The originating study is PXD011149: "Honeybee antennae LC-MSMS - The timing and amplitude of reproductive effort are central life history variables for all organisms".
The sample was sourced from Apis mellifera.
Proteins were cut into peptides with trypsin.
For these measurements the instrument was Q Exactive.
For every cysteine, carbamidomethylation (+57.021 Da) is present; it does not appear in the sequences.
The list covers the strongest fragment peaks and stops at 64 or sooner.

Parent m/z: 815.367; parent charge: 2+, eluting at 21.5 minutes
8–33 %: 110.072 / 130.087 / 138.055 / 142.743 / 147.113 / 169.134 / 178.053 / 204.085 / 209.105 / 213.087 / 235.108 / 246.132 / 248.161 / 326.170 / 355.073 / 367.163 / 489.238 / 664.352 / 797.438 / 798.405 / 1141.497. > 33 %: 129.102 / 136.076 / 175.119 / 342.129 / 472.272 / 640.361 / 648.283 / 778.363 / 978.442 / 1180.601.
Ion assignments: 147.113 is y1, 648.283 is y6, 978.442 is y9, 1141.497 is y10, 213.087 is b2, 326.170 is b3, 489.238 is b4, 129.102 is y1-H2O, 130.087 is y1-NH3, 136.076 is Y immonium
Ranking:
#1 [Gln->pyro-Glu]-QTIYYSDKPDSSDK 0.90
Modifications: cyclisation to pyroglutamate on the N-terminus
Elemental formula: C71H104N16O28
Backbone bonds with an ion: 6 of 13
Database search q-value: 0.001
Protein: Class E basic helix-loop-helix protein 22 (552277, A0A7M7GXC3)
Residues: 307-320
Precursor neutral mass: 1628.719 Da